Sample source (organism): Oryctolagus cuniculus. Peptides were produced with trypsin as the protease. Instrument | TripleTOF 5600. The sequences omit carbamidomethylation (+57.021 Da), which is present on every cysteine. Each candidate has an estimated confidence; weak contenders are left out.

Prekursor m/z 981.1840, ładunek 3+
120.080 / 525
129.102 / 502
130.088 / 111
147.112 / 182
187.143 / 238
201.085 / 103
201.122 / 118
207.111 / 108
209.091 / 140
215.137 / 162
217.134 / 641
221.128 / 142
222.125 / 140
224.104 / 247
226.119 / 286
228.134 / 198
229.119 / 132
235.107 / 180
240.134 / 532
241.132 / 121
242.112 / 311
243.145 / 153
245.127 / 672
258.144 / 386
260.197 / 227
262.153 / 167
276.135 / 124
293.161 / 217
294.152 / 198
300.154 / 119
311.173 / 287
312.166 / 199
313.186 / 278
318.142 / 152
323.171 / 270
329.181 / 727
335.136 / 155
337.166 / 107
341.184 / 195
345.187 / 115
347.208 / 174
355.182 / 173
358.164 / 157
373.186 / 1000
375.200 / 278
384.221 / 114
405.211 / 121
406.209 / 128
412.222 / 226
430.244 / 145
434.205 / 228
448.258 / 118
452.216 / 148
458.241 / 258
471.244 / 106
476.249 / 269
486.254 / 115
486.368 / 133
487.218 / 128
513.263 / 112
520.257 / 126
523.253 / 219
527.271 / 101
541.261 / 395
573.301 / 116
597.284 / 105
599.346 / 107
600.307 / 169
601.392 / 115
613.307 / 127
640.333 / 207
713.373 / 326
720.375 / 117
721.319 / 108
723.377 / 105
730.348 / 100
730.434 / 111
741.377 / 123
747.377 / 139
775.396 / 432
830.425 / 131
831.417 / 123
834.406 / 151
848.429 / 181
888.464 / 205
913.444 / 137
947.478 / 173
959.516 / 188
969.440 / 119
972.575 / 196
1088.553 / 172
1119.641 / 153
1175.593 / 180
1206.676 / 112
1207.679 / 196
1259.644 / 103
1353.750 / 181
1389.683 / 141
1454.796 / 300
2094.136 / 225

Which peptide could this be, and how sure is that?
EKAFPFQPGSVAEVTFSFNKEDLLIK (prob. 99%)

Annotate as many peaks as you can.
373.186 = internal-PFQ, 329.181 = b3, 240.134 = b2-H2O, 120.080 = F immonium, 129.102 = y1-H2O, 541.261 = internal-PGSVAE, 258.144 = b2, 242.112 = internal-PGS, 1454.796 = y12, 311.173 = b3-H2O, 476.249 = b4, 458.241 = b4-H2O, 224.104 = internal-PGS-H2O, 187.143 = y3 2+, 260.197 = y2, 412.222 = internal-PGSVA, 2094.136 = y19, 972.575 = y8, 341.184 = internal-PGSV, 147.112 = y1, 848.429 = b7, 1353.750 = y11, 347.208 = internal-KAF, 1119.641 = y9, 1389.683 = b25-NH3 2+, 486.368 = y4, 830.425 = b7-H2O, 487.218 = internal-NKED, 520.257 = internal-FPFQ, 831.417 = b7-NH3, 300.154 = internal-VAE, 448.258 = a4, 720.375 = b6, 573.301 = b5, 486.254 = internal-KEDL, 601.392 = y5, 1206.676 = y10, 130.088 = y1-NH3, 730.434 = y6, 471.244 = internal-EDLL, 1259.644 = b12

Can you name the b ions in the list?
b2, b3, b4, b5, b6, b7 and b12.